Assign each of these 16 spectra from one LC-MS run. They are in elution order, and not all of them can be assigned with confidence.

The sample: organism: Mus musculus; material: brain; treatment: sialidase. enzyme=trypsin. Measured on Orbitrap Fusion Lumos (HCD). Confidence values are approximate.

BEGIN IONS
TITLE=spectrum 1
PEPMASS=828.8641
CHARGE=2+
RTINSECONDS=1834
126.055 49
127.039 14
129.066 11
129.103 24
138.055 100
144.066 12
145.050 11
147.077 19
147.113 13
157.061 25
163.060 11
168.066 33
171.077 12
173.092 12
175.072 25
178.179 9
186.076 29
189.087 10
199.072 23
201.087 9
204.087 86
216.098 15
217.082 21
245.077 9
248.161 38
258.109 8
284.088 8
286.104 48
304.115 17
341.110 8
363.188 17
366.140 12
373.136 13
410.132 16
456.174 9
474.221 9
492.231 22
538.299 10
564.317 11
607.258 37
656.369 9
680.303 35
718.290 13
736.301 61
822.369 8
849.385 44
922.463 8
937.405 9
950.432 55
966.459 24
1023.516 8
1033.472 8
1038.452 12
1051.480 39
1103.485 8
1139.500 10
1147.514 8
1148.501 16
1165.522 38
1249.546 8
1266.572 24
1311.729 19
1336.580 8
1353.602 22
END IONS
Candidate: SSESTNTTIEDEDTK [0.99]
Modifications: none; Elemental formula: C64H105N17O34; Mass error: +7.6 ppm; Cleavage: one end was not made by the enzyme
Ion assignments: 129.103 [y1-18] | 147.077 [a2] | 147.113 [y1] | 157.061 [b2-18] | 171.077 [internal-ST-18] | 175.072 [b2] | 189.087 [internal-ST] | 199.072 [internal-SE-18] | 216.098 [internal-TN] | 217.082 [internal-SE] | 245.077 [internal-ED] | 248.161 [y2] | 286.104 [b3-18] | 304.115 [b3] | 363.188 [y3] | 373.136 [b4-18] | 474.221 [y4-18] | 492.231 [y4] | 607.258 [y5] | 718.290 [y6-18] | 736.301 [y6] | 849.385 [y7] | 950.432 [y8] | 1033.472 [y9-18] | 1051.480 [y9] | 1147.514 [y10-18] | 1148.501 [y10-17] | 1165.522 [y10] | 1249.546 [y11-17] | 1266.572 [y11] | 1336.580 [y12-17] | 1353.602 [y12]

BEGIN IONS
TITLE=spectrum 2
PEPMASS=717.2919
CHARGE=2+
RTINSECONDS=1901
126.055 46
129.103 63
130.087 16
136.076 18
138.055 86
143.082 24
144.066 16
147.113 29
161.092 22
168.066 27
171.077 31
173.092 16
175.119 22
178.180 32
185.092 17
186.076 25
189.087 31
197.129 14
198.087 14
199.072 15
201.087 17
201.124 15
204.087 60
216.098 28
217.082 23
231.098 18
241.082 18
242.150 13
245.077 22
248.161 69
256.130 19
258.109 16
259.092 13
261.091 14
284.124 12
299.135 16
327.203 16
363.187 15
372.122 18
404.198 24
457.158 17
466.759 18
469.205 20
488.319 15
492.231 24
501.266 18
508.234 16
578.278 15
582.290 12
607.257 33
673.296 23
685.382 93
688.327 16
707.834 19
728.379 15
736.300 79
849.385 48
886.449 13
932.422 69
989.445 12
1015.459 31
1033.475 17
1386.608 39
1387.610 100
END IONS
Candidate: STNTT(ph)IEDEDTK [0.80]; or STNT(ph)TIEDEDTK [0.15]
The fragments leave the site open.
Ion assignments (top candidate): 129.103 [y1-18] | 130.087 [y1-17] | 147.113 [y1] | 161.092 [a2] | 171.077 [b2-18] | 189.087 [b2] | 248.161 [y2] | 363.187 [y3] | 492.231 [y4] | 607.257 [y5] | 736.300 [y6] | 849.385 [y7] | 932.422 [y8-98] | 1033.475 [y9-98]

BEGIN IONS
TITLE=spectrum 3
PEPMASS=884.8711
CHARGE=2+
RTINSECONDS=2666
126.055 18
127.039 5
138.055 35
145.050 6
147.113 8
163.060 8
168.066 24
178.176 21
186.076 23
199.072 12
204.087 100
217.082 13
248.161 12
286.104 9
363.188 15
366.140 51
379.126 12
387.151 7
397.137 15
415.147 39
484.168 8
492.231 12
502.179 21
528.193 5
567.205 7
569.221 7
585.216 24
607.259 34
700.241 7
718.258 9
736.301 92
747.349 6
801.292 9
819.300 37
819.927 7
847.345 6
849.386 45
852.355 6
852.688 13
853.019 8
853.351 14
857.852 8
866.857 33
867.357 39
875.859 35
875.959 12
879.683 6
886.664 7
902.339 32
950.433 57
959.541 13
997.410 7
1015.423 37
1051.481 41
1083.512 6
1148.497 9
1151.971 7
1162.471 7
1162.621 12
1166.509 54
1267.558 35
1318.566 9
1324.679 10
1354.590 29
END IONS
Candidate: ESSESTN(-nh3)TTIEDEDTK [0.75]; or anything else [0.25]
Ion assignments: 147.113 [y1] | 199.072 [b2-18] | 217.082 [b2] | 248.161 [y2] | 286.104 [b3-18] | 363.188 [y3] | 387.151 [internal-STN(-nh3)T] | 415.147 [b4-18] | 492.231 [y4] | 502.179 [b5-18] | 607.259 [y5] | 700.241 [b7-18] | 718.258 [b7] | 736.301 [y6] | 801.292 [b8-18] | 819.300 [b8] | 849.386 [y7] | 875.859 [prec-18^2] | 902.339 [b9-18] | 950.433 [y8] | 1015.423 [b10-18] | 1051.481 [y9] | 1148.497 [y10] | 1162.471 [b11] | 1318.566 [y12-18]

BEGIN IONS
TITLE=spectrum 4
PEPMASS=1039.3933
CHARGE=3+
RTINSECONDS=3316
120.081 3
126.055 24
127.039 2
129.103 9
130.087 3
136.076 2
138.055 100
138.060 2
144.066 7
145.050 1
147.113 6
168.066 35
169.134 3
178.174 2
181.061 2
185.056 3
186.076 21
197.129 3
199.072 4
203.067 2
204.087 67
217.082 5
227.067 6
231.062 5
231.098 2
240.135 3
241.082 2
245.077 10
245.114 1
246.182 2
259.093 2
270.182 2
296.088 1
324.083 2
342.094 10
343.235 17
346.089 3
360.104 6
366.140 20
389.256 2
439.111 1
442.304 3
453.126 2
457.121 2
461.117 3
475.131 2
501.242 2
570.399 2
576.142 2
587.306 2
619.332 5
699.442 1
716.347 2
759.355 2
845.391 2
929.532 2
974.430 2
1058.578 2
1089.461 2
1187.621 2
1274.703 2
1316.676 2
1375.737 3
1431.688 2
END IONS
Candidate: EDDEDDEDDDDDDFDEEETEEKVPVK [0.95]
Modifications: none; Elemental formula: C124H178N28O66; Mass error: +4.7 ppm; Cleavage: one end was not made by the enzyme
Ion assignments: 120.081 [imm F] | 129.103 [y1-18] | 130.087 [y1-17] | 147.113 [y1] | 217.082 [a2] | 227.067 [b2-18] | 245.077 [b2] | 246.182 [y2] | 342.094 [b3-18] | 343.235 [y3] | 360.104 [b3] | 442.304 [y4] | 570.399 [y5] | 699.442 [y6] | 716.347 [y12^2] | 929.532 [y8] | 1058.578 [y9] | 1187.621 [y10] | 1431.688 [y12]

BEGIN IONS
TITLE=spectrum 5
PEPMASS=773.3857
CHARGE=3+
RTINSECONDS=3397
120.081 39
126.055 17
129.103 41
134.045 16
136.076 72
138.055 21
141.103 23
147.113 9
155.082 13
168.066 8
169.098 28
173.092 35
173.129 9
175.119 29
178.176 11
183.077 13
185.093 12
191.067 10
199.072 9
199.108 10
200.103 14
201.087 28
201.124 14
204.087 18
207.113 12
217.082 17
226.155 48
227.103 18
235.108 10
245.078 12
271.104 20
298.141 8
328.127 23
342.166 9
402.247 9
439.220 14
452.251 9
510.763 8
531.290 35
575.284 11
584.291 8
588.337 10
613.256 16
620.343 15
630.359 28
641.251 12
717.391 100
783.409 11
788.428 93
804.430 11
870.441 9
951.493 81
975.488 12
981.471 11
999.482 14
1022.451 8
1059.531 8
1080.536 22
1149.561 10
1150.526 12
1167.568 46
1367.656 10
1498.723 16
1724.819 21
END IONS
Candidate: AQ(deam)PAPKPEPSFSEYASVQ(deam)VQR [0.90]; or AQ(deam)PAPKPEPSFSEYASVQVQ(deam)R [0.05]
The fragments leave the site open.
Modifications: deamidation on Q2 and deamidation on Q18; Elemental formula: C103H156N26O35; Mass error: +5.4 ppm
Ion assignments (top candidate): 120.081 [imm F] | 136.076 [imm Y] | 141.103 [internal-PA-28] | 169.098 [internal-PA] | 173.092 [a2] | 175.119 [y1] | 183.077 [b2-18] | 185.093 [internal-PS] | 199.072 [internal-SE-18] | 199.108 [internal-Q(deam)P-28] | 201.087 [b2] | 207.113 [internal-SF-28] | 217.082 [internal-SE] | 226.155 [internal-PK] | 227.103 [internal-Q(deam)P] | 235.108 [internal-SF] | 298.141 [b3] | 402.247 [y3] | 452.251 [internal-PKPE] | 531.290 [y4] | 575.284 [y10-18^2] | 584.291 [y10^2] | 620.343 [internal-PAPKPE] | 630.359 [y5] | 717.391 [y6] | 788.428 [y7] | 951.493 [y8] | 975.488 [y17^2] | 999.482 [b19-18^2] | 1059.531 [y19^2] | 1080.536 [y9] | 1149.561 [y10-18] | 1167.568 [y10] | 1367.656 [b13] | 1498.723 [y13] | 1724.819 [y15]

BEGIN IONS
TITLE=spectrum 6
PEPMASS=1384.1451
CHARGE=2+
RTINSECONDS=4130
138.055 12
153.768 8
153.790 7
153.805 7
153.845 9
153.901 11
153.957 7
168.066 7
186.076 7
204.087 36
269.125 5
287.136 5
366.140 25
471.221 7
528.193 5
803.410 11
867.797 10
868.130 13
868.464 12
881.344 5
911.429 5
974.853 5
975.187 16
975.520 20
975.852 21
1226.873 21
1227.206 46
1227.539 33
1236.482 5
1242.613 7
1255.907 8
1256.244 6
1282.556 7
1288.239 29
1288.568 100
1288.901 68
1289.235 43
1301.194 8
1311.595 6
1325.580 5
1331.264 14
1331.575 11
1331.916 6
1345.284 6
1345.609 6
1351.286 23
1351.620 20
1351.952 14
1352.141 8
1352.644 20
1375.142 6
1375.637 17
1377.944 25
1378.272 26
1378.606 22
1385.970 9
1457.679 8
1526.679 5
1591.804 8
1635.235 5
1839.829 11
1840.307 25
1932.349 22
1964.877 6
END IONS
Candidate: none found

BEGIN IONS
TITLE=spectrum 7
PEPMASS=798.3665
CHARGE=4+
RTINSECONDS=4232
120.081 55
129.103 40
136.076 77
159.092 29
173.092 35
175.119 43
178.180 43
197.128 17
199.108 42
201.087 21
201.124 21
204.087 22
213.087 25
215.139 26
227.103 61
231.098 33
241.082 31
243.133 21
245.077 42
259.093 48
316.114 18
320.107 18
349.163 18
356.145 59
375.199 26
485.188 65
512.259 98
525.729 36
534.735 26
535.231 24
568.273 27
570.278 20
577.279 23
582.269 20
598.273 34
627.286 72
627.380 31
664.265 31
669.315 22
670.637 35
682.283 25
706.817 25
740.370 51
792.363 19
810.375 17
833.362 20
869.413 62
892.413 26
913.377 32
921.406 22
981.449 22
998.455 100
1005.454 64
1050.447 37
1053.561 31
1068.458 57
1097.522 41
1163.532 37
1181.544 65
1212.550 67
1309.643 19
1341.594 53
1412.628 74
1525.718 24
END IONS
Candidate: EAGHGTQ(deam)KEEIPEEELAEDVEEIDHAER [0.95]
Modifications: deamidation on Q7; Elemental formula: C132H204N36O56; Mass error: +4.6 ppm
Ion assignments: 173.092 [a2] | 175.119 [y1] | 199.108 [internal-PE-28] | 201.087 [b2] | 213.087 [internal-TQ(deam)-18] | 215.139 [internal-EI-28] | 227.103 [internal-PE] | 231.098 [internal-TQ(deam)] | 241.082 [internal-EE-18] | 243.133 [internal-EI] | 245.077 [internal-ED] | 259.093 [internal-EE] | 316.114 [internal-AED] | 356.145 [internal-PEE] | 375.199 [y3] | 485.188 [internal-PEEE] | 512.259 [y4] | 525.729 [b10-18^2] | 534.735 [b10^2] | 535.231 [b6-18] | 582.269 [b11-18^2] | 598.273 [internal-PEEEL] | 627.286 [y5] | 664.265 [b7-18] | 669.315 [internal-PEEELA] | 670.637 [y17^3] | 682.283 [b7] | 706.817 [y12^2] | 740.370 [y6] | 792.363 [b8-18] | 810.375 [b8] | 833.362 [b15^2] | 869.413 [y7] | 921.406 [b9-18] | 998.455 [y8] | 1005.454 [y17^2] | 1050.447 [b10-18] | 1068.458 [b10] | 1097.522 [y9] | 1163.532 [b11-18] | 1181.544 [b11] | 1212.550 [y10] | 1341.594 [y11] | 1412.628 [y12] | 1525.718 [y13]

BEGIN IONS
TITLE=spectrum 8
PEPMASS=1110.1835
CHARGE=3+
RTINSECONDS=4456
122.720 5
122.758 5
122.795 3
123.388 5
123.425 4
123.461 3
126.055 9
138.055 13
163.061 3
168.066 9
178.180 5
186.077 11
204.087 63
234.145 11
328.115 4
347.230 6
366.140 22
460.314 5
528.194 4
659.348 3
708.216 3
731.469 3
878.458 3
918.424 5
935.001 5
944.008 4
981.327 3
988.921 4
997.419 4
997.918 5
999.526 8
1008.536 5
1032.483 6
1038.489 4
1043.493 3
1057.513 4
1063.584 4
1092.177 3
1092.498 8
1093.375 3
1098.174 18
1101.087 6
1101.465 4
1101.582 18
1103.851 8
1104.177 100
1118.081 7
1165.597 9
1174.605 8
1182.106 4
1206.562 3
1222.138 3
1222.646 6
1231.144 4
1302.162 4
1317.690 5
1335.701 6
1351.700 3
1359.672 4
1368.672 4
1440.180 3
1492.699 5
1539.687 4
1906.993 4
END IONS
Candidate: ESESC(cam)DC(cam)LQGFQ(deam)LTHSLGGGTGSGMGTLLISK [0.70]; or ESESC(cam)DC(cam)LQ(deam)GFQLTHSLGGGTGSGMGTLLISK [0.20]
The fragments leave the site open.
Ion assignments (top candidate): 234.145 [y2] | 328.115 [b3-18] | 347.230 [y3] | 460.314 [y4] | 659.348 [y15-18^2] | 708.216 [b6] | 731.469 [y7] | 878.458 [y19-18^2] | 935.001 [y20-18^2] | 944.008 [y20^2] | 981.327 [b8] | 997.419 [b17^2] | 997.918 [b17^2 13C] | 999.526 [y21-18^2] | 1008.536 [y21^2] | 1063.584 [y11] | 1104.177 [prec-18^3] | 1165.597 [y24-18^2] | 1174.605 [y24^2] | 1222.138 [y25-18^2] | 1222.646 [y25-18^2 13C] | 1231.144 [y25^2] | 1302.162 [y26-18^2] | 1317.690 [y15-18] | 1335.701 [y15] | 1359.672 [y27-18^2] | 1368.672 [y27^2] | 1440.180 [y28-17^2] | 1539.687 [b30-17^2]

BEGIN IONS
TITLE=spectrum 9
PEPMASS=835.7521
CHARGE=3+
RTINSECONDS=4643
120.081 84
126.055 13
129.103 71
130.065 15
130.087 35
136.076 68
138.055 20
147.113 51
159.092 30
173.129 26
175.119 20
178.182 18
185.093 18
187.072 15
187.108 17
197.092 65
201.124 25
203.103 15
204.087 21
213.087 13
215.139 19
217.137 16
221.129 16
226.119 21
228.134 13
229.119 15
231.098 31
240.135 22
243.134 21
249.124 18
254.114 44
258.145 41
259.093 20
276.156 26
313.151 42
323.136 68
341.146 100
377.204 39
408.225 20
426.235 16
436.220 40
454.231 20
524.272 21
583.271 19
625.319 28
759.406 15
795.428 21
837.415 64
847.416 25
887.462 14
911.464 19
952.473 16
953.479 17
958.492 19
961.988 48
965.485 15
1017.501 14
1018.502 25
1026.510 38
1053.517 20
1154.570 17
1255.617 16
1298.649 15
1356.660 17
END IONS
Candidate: VN(-nh3)GSLETKYRWTEYGLTFTEK [0.75]; or anything else [0.25]
Ion assignments: 120.081 [imm F] | 129.103 [y1-18] | 130.087 [y1-17] | 136.076 [imm Y] | 147.113 [y1] | 159.092 [imm W] | 173.129 [internal-SL-28] | 197.092 [b2] | 201.124 [internal-SL] | 203.103 [internal-ET-28] | 213.087 [internal-ET-18] | 215.139 [internal-LT] | 221.129 [internal-TF-28] | 226.119 [a3] | 231.098 [internal-ET] | 243.134 [internal-LE] | 249.124 [internal-TF] | 254.114 [b3] | 258.145 [y2-18] | 276.156 [y2] | 313.151 [a4] | 323.136 [b4-18] | 341.146 [b4] | 377.204 [y3] | 426.235 [a5] | 436.220 [b5-18] | 454.231 [b5] | 524.272 [y4] | 583.271 [b6] | 625.319 [y5] | 795.428 [y7] | 847.416 [y13^2] | 911.464 [y14^2] | 953.479 [y15-17^2] | 958.492 [y8] | 961.988 [y15^2] | 1017.501 [y16-18^2] | 1026.510 [y16^2] | 1356.660 [y11-18]

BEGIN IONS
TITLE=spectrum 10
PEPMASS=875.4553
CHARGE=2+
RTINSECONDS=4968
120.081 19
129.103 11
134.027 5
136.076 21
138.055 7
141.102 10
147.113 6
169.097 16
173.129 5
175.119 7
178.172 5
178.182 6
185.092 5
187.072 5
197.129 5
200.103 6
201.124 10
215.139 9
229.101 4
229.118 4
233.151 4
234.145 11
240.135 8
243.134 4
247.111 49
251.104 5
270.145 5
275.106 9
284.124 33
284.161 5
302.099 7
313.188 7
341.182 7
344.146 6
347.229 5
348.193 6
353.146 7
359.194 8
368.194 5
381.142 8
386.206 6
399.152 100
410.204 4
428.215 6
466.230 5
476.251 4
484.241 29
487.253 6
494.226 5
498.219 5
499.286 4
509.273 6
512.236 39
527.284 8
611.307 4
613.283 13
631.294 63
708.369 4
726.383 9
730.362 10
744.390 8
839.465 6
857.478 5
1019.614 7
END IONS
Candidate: GSITSVQAIYVPADDLT [0.90]
Modifications: none; Elemental formula: C77H124N18O28; Mass error: +7.3 ppm; Cleavage: one end was not made by the enzyme
Ion assignments: 136.076 [imm Y] | 215.139 [y2-18] | 233.151 [y2] | 240.135 [b3-18] | 284.124 [internal-PAD] | 302.099 [internal-ADD] | 313.188 [internal-QAI] | 341.182 [b4-18] | 344.146 [internal-DDL] | 348.193 [internal-AIY] | 359.194 [b4] | 386.206 [internal-SVQA] | 399.152 [internal-PADD] | 428.215 [b5-18] | 476.251 [internal-QAIY] | 512.236 [internal-PADDL] | 527.284 [b6-18] | 613.283 [y6-18] | 631.294 [y6] | 726.383 [b8-18] | 730.362 [y7] | 744.390 [b8] | 839.465 [b9-18] | 857.478 [b9]

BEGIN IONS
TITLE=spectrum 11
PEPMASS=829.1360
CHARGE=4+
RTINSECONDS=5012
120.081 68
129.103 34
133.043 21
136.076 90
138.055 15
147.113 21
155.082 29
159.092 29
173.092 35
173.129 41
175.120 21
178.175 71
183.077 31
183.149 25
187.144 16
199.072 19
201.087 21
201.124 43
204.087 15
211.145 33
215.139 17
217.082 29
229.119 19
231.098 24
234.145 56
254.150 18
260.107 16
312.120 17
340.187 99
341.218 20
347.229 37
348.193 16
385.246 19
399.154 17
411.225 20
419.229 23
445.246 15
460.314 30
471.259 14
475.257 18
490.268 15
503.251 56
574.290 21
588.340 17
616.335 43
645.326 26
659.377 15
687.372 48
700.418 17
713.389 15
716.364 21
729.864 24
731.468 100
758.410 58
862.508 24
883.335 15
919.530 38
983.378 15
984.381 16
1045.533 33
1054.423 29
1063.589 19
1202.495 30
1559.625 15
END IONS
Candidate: EAESC(cam)DC(cam)LQ(deam)GFQLTHSLGGGTGSGMGTLLISK via the M+1 peak [0.25]; or EAESC(cam)DC(cam)LQGFQ(deam)LTHSLGGGTGSGMGTLLISK via the M+1 peak [0.20]; or EAESC(cam)DC(cam)LQ(deam)GFQ(deam)LTHSLGGGTGSGMGTLLISK [0.20]; or EAESC(cam)DC(cam)LQ(deam)GFQ(deam)LTHSLGGGTGSGMGTLLLSK [0.20]; or anything else [0.15]
Ion assignments (top candidate): 120.081 [imm F] | 129.103 [y1-18] | 133.043 [imm C(cam)] | 147.113 [y1] | 173.092 [a2] | 183.077 [b2-18] | 201.087 [b2] | 234.145 [y2] | 312.120 [b3-18] | 347.229 [y3] | 385.246 [internal-GTLL] | 399.154 [b4-18] | 460.314 [y4] | 490.268 [internal-FQLT] | 731.468 [y7] | 862.508 [y8] | 919.530 [y9] | 1063.589 [y11]

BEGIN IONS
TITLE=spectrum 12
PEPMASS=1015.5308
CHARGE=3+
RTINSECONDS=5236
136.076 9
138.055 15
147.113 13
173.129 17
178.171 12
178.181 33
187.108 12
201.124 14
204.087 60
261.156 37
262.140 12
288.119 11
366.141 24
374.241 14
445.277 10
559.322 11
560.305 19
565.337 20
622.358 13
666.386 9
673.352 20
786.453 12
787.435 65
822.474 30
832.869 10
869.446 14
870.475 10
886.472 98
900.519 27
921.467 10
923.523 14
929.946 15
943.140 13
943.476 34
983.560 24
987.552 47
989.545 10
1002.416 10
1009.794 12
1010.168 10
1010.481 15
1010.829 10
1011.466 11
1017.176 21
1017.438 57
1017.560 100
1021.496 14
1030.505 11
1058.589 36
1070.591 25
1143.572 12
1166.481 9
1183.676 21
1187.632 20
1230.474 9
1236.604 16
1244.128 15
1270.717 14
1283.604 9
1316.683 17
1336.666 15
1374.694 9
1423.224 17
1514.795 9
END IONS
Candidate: TVPPAVTGVTFLSGGQSEEEASINLN(deam)AINK [0.55]; or TVPPAVTGVTFLSGGQSEEEASIN(deam)LNAINK [0.35]
The fragments leave the site open.
Ion assignments (top candidate): 147.113 [y1] | 173.129 [a2] | 201.124 [b2] | 261.156 [y2] | 288.119 [internal-EAS] | 374.241 [y3] | 445.277 [y4] | 560.305 [y5] | 565.337 [b6] | 666.386 [b7] | 787.435 [y7] | 822.474 [b9] | 900.519 [y8] | 923.523 [b10] | 987.552 [y9] | 1058.589 [y10] | 1070.591 [b11] | 1183.676 [b12] | 1187.632 [y11] | 1270.717 [b13] | 1316.683 [y12]

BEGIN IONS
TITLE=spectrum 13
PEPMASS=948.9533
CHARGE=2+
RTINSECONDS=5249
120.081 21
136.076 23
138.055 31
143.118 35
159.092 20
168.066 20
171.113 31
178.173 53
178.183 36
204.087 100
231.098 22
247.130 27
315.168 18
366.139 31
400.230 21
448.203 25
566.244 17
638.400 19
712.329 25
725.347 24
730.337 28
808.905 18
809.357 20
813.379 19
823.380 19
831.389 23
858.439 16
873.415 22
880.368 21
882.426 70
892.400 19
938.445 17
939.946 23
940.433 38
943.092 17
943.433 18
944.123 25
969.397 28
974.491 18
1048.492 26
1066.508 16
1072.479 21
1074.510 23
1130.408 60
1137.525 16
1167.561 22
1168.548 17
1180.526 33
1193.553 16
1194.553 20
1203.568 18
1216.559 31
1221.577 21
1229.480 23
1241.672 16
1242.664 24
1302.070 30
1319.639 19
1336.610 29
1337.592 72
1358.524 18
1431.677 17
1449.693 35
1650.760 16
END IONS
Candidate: GTGGVDTAATGSVFDISNLD [0.90]
Modifications: none; Elemental formula: C79H125N21O33; Mass error: +9.1 ppm; Cleavage: one end was not made by the enzyme
Ion assignments: 120.081 [imm F] | 247.130 [y2] | 315.168 [internal-ISN] | 448.203 [y4] | 712.329 [b9-18] | 730.337 [b9] | 813.379 [b10-18] | 823.380 [y7] | 831.389 [b10] | 939.946 [prec-18^2] | 940.433 [prec-17^2] | 1048.492 [y10-18] | 1066.508 [y10] | 1074.510 [b13] | 1167.561 [y11] | 1203.568 [b14-18] | 1221.577 [b14] | 1336.610 [b15] | 1431.677 [b16-18] | 1449.693 [b16] | 1650.760 [b18]

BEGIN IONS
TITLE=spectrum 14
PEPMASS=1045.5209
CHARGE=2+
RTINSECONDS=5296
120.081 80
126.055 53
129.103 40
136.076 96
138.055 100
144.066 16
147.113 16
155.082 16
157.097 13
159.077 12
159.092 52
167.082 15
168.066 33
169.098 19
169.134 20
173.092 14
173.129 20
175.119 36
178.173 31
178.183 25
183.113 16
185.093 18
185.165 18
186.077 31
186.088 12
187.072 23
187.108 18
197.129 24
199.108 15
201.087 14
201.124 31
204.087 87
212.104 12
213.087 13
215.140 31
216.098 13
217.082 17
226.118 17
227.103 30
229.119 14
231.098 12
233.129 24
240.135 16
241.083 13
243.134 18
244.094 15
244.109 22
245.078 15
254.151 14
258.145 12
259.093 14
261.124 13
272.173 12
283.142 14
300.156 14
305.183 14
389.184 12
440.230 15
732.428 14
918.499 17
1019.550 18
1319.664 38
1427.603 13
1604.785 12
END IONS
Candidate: EIGWADVGGWTGQ(deam)GGSILGTK [0.85]; or anything else [0.15]
Modifications: deamidation on Q13; Elemental formula: C93H140N24O31; Mass error: +7.5 ppm
Ion assignments: 129.103 [y1-18] | 147.113 [y1] | 159.092 [imm W] | 215.140 [a2] | 243.134 [b2] | 300.156 [b3] | 305.183 [y3] | 732.428 [y8] | 918.499 [y10] | 1019.550 [y11] | 1319.664 [y14] | 1604.785 [y17]

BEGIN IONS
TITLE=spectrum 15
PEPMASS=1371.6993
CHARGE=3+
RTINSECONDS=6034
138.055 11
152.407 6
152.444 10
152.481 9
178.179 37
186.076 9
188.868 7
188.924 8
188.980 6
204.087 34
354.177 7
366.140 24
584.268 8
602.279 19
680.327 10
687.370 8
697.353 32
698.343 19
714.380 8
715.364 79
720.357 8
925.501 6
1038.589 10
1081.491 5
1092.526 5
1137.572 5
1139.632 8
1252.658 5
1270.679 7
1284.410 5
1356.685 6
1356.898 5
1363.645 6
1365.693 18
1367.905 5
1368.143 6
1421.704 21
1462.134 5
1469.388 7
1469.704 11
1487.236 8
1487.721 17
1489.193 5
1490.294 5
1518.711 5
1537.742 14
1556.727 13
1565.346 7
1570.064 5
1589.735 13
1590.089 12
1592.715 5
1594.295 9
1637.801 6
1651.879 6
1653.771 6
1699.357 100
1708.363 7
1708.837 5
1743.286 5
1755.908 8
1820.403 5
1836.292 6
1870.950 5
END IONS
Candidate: NGSITQ(deam)IPILTMPNDDITHPIPDLTGYITEGQIYVDR via the M+1 peak [0.90]
Modifications: deamidation on Q6; Elemental formula: C182H287N45O61S
Ion assignments: 354.177 [b4-18] | 584.268 [b6-18] | 602.279 [b6] | 687.370 [a7] | 697.353 [b7-18] | 698.343 [b7-17] | 715.364 [b7] | 925.501 [b9] | 1038.589 [b10] | 1139.632 [b11] | 1252.658 [b12-18] | 1270.679 [b12] | 1356.685 [y11] | 1365.693 [prec-17^3] | 1421.704 [y25^2] | 1487.236 [y26^2] | 1537.742 [y27^2] | 1594.295 [y28^2] | 1699.357 [y30^2] | 1755.908 [y31^2] | 1820.403 [y32^2] | 1870.950 [y33^2]

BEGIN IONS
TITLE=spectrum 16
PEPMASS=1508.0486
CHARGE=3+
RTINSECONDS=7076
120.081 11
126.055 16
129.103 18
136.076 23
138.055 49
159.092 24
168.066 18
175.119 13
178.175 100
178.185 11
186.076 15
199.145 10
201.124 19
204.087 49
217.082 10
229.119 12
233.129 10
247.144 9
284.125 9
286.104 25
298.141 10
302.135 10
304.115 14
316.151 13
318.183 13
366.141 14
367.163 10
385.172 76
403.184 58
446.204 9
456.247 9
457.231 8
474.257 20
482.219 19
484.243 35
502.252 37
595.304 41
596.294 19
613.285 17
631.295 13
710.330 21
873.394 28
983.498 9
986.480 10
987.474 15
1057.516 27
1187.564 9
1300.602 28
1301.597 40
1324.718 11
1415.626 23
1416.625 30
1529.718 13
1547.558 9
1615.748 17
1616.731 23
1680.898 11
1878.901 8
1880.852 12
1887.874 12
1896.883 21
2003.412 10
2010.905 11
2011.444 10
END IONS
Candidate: VSDTVVEPYNATLSVHQLVENTDETYSIDN(deam)EALYDIC(cam)FR via the M+1 peak [0.50]; or VSDTVVEPYNATLSVHQ(deam)LVENTDETYSIDN(deam)EALYDIC(cam)FR [0.15]; or VSDTVVEPYN(deam)ATLSVHQLVENTDETYSIDN(deam)EALYDIC(cam)FR [0.10]; or VSDTVVEPYNATLSVHQLVEN(deam)TDETYSIDN(deam)EALYDIC(cam)FR [0.10]; or anything else [0.15]
Ion assignments (top candidate): 120.081 [imm F] | 136.076 [imm Y] | 175.119 [y1] | 199.145 [internal-VV] | 201.124 [internal-TV] | 217.082 [internal-DT] | 229.119 [internal-VE] | 284.125 [b3-18] | 286.104 [internal-SDT-18] | 298.141 [internal-DTV-18] | 302.135 [b3] | 304.115 [internal-SDT] | 316.151 [internal-DTV] | 385.172 [b4-18] | 403.184 [b4] | 446.204 [internal-PYNA] | 456.247 [internal-LVEN] | 474.257 [a5] | 482.219 [y3] | 484.243 [b5-18] | 502.252 [b5] | 595.304 [y4] | 710.330 [y5] | 873.394 [y6] | 986.480 [y7] | 1057.516 [y8] | 1301.597 [y10] | 1416.625 [y11] | 1616.731 [y13] | 1880.852 [y15] | 1887.874 [y32-17^2] | 2011.444 [b36-18^2]